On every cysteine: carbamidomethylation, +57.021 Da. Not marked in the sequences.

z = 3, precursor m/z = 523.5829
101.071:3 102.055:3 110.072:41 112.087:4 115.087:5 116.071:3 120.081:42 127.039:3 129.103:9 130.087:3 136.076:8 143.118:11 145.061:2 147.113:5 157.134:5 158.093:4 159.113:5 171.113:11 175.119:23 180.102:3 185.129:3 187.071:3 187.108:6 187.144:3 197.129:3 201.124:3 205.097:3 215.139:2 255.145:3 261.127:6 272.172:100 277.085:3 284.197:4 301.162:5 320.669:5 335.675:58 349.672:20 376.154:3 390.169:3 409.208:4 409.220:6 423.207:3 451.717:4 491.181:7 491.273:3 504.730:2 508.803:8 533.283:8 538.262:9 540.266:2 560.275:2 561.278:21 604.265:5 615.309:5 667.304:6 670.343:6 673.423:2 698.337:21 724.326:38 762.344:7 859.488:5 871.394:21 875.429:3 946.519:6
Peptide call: SGRPYHFGEESFR - very strong, 99%
Elemental formula: C70H97N21O21
Intensity explained: 48%
Bonds covered: 9 of 12
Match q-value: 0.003
Cleavage: one end was not made by the enzyme
Peaks accounted for:
* 102.055 = imm(E)
* 110.072 = imm(H)
* 112.087 = imm(R-NH3)
* 120.081 = imm(F)
* 136.076 = imm(Y)
* 145.061 = b2
* 158.093 = y1-NH3
* 175.119 = y1
* 187.071 = internal GE
* 205.097 = internal FG
* 301.162 = b3
* 349.672 = b6²⁺
* 409.220 = y3
* 423.207 = b7²⁺
* 451.717 = b8²⁺
* 504.730 = y8²⁺
* 533.283 = a5
* 538.262 = y4
* 561.278 = b5
* 667.304 = y5
* 670.343 = a6
* 698.337 = b6
* 724.326 = y6
* 871.394 = y7

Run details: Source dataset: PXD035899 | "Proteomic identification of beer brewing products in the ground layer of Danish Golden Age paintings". Palaeoproteomic analysis of the ground layer of canvas paintings from the Danish Golden Age, to identify the protein-based materials used. Samples from ten paintings were digested and measured by LC-MS/MS alongside laboratory blanks, and the data were also processed with a metabolomics workflow. The sample: material: painting ground layer (canvas). The proteins underwent trypsin digestion. Fragmentation by HCD; spectra measured on Q Exactive HF.